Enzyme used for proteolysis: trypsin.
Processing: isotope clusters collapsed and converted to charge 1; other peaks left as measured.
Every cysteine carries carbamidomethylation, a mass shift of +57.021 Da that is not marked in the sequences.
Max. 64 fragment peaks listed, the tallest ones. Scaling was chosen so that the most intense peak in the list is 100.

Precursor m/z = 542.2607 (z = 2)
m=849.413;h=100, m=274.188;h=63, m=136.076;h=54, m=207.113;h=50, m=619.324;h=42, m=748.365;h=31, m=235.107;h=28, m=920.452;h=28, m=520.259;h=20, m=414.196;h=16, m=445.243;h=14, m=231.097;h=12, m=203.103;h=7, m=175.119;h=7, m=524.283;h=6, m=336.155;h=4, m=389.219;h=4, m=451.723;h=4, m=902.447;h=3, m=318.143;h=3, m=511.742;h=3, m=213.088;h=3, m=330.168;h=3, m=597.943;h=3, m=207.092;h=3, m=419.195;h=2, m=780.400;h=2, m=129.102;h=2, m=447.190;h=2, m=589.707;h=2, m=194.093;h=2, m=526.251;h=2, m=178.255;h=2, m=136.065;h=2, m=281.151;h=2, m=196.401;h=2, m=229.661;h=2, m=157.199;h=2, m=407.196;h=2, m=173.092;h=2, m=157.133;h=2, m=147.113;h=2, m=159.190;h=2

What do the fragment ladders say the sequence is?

Given a precursor m/z of 542.2607 and a charge of 2+, the neutral mass equals 1082.507 Da.

The y-ion series, read from the C-terminus, with a start of 19.018 (water plus a proton):
y1 175.119: +156.101 = R
y2 274.188: +99.069 = V
y3 389.219: +115.031 = D
y4 520.259: +131.040 = M
y5 619.324: +99.065 = V
y6 748.365: +129.041 = E
y7 849.413: +101.048 = T
y8 920.452: +71.039 = A
MH+ minus the last y ion: 163.06 = Y

b ladder, starting at 1.007 for a proton, read from the N-terminus:
b2 235.107: +234.100 = a mass that would fit A + Y, or F + S, or H + P
b3 336.155: +101.048 = T

matched_peptide = YATEVMDVR; calculated_mass = 1082.507 Da.

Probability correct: 99%
Labelled peaks: 136.08 imm(Y) | 173.09 int. AT | 175.12 y(1) | 203.10 int. TE-28 | 207.11 a(2) | 213.09 int. TE-18 | 231.10 int. TE | 235.11 b(2) | 274.19 y(2) | 318.14 b(3)-18 | 330.17 int. TEV | 336.16 b(3) | 389.22 y(3) | 447.19 b(4)-18 | 451.72 y(8)-18^2 | 520.26 y(4) | 619.32 y(5) | 748.37 y(6) | 849.41 y(7) | 902.45 y(8)-18 | 920.45 y(8)